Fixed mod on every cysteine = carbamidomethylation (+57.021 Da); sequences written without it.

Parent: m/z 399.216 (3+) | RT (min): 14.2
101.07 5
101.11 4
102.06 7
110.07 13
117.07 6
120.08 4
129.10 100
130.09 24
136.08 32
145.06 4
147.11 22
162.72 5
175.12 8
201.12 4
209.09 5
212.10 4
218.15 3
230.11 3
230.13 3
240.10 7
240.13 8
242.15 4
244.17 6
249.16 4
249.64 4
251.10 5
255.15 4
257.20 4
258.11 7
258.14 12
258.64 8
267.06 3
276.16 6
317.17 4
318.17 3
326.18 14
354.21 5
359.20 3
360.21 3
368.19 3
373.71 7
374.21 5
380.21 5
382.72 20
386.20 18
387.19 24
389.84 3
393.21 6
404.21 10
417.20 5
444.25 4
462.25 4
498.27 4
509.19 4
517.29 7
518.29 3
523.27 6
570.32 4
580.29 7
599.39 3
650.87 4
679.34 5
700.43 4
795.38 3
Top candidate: GSKKDYIQEK (99%)
Monoisotopic mass: 1194.6245 Da
Explained intensity: 58%
Bonds covered: 8 of 9
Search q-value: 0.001
Protein: tRNA (adenine(58)-N(1))-methyltransferase non-catalytic subunit TRM6 (TRMT6, Q9UJA5)
Protein positions: 337-346
Precursor neutral mass: 1194.626 Da
Residues whose order the peaks leave open: K4-D5
Fragment annotation:
101.07: Q immonium
101.11: K immonium
102.06: E immonium
117.07: a2
129.10: y1-18
130.09: y1-17
136.08: Y immonium
145.06: b2
147.11: y1
249.64: b5-18(2+)
255.15: b3-18
258.14: y2-18
258.64: b5(2+)
276.16: y2
380.21: y9(3+)
386.20: y3-18
387.19: y3-17
393.21: p-18(3+)
404.21: y3
462.25: y7(2+)
498.27: b5-18
679.34: b6

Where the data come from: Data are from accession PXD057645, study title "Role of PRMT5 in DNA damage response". Sample from Homo sapiens. The study examines PRMT5, a symmetric arginine dimethyltransferase, and its interacting nuclear and mitochondrial proteins in human cells, and evaluates arginine methylation of these partners. Enzyme used for proteolysis: trypsin. Data were collected with HCD fragmentation on Orbitrap Exploris 240.